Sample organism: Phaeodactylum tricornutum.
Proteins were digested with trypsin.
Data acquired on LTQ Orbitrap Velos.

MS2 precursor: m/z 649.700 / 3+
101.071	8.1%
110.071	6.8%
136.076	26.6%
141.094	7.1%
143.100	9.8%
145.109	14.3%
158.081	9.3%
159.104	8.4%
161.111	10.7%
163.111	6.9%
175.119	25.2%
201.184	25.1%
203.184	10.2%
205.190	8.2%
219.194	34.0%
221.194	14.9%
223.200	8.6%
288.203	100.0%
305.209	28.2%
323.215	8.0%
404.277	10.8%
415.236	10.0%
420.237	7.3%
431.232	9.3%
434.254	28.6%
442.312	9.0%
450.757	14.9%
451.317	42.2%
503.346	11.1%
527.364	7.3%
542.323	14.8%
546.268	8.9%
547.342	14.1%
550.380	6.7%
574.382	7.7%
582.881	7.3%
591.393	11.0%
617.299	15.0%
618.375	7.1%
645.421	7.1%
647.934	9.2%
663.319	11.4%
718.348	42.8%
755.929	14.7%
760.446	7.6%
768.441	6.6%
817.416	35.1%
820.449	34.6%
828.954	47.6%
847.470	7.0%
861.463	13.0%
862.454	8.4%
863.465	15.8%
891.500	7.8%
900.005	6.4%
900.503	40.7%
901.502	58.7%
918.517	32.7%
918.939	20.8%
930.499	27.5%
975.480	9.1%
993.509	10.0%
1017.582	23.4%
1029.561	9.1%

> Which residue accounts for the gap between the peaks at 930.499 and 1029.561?
With a residue mass of 99.068, valine (V) matches the gap of 99.062.

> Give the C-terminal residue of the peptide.
Arginine (R).

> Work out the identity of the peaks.
y1 175.119, y4 431.232, y5 546.268, y6 617.299, y7 718.348, y8 817.416, y9 930.499, y10 1029.561, b1 404.277, b2 503.346, b3 574.382, b4 645.421, b5 760.446, b6 847.470, b7 918.517, b8 1017.582, b7-H2O 900.503, immonium Q 101.071, cleaved tag 305.209

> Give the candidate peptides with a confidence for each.
(itraq8)-VVAADSAVIVTADQGAR (confidence 0.99)

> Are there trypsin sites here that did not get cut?
Count: 0.

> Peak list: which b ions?
b1, b2, b3, b4, b5, b6, b7 and b8.